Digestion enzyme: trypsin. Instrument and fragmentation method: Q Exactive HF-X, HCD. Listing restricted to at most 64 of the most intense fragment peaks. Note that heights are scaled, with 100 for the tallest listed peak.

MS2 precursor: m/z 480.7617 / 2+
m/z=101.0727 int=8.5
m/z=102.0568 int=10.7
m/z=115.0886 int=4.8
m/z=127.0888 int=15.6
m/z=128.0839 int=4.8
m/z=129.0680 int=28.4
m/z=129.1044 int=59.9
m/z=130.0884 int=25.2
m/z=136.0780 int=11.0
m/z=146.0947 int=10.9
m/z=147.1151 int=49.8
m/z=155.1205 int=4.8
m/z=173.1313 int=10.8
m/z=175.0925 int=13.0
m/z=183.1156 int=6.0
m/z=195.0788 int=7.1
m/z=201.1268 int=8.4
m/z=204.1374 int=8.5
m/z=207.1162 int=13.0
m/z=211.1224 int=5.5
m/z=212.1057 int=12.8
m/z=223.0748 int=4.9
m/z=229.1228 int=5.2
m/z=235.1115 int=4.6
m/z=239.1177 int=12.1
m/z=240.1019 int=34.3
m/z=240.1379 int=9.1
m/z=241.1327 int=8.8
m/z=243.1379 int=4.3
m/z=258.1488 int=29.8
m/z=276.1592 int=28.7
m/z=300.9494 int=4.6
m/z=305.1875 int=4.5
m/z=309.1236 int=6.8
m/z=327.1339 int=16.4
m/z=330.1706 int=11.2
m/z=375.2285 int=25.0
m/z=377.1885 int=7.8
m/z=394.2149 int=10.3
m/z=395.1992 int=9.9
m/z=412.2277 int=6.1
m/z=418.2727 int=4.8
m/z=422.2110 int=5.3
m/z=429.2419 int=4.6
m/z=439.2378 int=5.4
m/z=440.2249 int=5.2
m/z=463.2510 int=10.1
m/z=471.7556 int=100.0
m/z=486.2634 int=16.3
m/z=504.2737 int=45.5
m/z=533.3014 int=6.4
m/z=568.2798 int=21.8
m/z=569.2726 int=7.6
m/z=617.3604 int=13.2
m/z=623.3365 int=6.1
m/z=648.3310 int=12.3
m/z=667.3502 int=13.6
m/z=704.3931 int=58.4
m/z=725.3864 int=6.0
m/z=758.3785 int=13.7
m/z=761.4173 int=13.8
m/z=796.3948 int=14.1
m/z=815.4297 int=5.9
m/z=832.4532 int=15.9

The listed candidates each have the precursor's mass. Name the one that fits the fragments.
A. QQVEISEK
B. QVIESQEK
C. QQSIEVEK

Answer C: QQSIEVEK.

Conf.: 99%
Explained peaks:
m/z 101.0727: a1+
m/z 102.0568: imm E
m/z 129.1044: y1-H2O+
m/z 130.0884: y1-NH3+
m/z 147.1151: y1+
m/z 173.1313: int. SI-CO
m/z 183.1156: int. SI-H2O
m/z 201.1268: int. SI
m/z 229.1228: int. EV
m/z 239.1177: b2-H2O+
m/z 240.1019: b2-NH3+
m/z 243.1379: int. IE
m/z 258.1488: y2-H2O+
m/z 276.1592: y2+
m/z 327.1339: b3-NH3+
m/z 330.1706: int. SIE
m/z 375.2285: y3+
m/z 429.2419: int. SIEV
m/z 439.2378: b4-H2O+
m/z 440.2249: b4-NH3+
m/z 471.7556: parent-H2O++
m/z 486.2634: y4-H2O+
m/z 504.2737: y4+
m/z 568.2798: b5-H2O+
m/z 617.3604: y5+
m/z 667.3502: b6-H2O+
m/z 704.3931: y6+
m/z 796.3948: b7-H2O+
m/z 815.4297: y7-NH3+
m/z 832.4532: y7+